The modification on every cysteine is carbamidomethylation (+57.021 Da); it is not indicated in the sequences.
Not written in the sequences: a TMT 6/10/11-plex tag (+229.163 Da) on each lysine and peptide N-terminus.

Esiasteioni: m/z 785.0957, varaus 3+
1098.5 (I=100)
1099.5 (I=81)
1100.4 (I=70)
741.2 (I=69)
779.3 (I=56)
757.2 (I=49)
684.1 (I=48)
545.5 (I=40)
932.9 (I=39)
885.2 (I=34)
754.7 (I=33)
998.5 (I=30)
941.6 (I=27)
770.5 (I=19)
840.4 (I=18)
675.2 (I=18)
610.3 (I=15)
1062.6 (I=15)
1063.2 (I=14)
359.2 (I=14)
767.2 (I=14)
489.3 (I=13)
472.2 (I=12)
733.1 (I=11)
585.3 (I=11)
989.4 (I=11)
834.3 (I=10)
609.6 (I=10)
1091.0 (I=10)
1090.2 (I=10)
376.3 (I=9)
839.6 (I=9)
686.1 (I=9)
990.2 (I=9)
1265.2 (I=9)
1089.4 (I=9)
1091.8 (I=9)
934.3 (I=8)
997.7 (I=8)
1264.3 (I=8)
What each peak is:
| m/z | ion |
|---|---|
| 359.2 | b1 |
| 376.3 | y1 |
| 472.2 | b2 |
| 489.3 | y2 |
| 545.5 | y6²⁺ |
| 585.3 | b3 |
| 610.3 | y7²⁺ |
| 754.7 | y9²⁺ |
| 779.3 | p-H2O³⁺ |
| 834.3 | y10²⁺ |
| 840.4 | b10²⁺ |
| 885.2 | y11²⁺ |
| 932.9 | b12²⁺ |
| 941.6 | y12²⁺ |
| 998.5 | y13²⁺ |
Rank 1: ELLTCCEEGKGELK
Posterior probability: 50%
Also possible: ELLTCCEEGKGEIK 50%
Measured neutral mass: 2352.265 Da

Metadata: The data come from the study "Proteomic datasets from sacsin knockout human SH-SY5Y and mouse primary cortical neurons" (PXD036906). The sample was sourced from Mus musculus. The peptides result from digestion with trypsin. These are CID spectra. Fragments were measured at unit resolution, so match them within 0.5 m/z.